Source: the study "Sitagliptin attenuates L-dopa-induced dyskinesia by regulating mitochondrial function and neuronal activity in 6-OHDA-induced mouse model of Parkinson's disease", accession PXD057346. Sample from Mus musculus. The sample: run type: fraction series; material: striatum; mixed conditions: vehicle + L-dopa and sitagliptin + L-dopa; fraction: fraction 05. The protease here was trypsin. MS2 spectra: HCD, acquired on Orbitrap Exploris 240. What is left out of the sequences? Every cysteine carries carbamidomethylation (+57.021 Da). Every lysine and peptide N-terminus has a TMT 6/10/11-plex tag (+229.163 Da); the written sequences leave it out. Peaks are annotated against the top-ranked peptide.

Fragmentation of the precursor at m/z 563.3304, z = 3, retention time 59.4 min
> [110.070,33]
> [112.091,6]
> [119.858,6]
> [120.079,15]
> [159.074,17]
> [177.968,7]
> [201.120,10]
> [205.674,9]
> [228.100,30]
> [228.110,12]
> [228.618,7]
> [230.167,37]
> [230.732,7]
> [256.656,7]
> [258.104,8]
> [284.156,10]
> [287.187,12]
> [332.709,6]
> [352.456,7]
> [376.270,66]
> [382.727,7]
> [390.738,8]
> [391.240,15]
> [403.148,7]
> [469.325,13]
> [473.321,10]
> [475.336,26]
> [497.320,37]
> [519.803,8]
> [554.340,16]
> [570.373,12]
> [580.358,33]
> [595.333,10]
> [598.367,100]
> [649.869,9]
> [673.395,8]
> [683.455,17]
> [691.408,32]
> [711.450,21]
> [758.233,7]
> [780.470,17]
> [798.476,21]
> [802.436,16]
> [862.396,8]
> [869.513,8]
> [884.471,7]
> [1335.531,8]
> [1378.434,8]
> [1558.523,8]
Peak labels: 376.27 (y1 +K), 475.34 (y2 +V), 691.41 (y4 +ES), 287.19 (b1 +G), 497.32 (b3 +PL), 598.37 (b4 +T), 711.45 (b5 +I), 798.48 (b6 +S), 869.51 (b7 +A), 673.40 (y4-H2O), 802.44 (y5-NH3), 580.36 (b4-H2O), 780.47 (b6-H2O), 469.33 (a3), 570.37 (a4), 683.46 (a5), 159.07 (internal-SA), 201.12 (internal-IS), 258.10 (internal-QE), 230.17 (tag ion)
First choice: GPLTISAQESVK
How sure: high
Not ruled out: -
Molecular formula: C69[13C]8H132N16[15N]2O23 | Error: -13.5 ppm | Bonds covered: 9 of 11 | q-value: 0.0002 | Protein match: Intersectin-1 (Itsn1, Q9Z0R4) | Organism: Mus musculus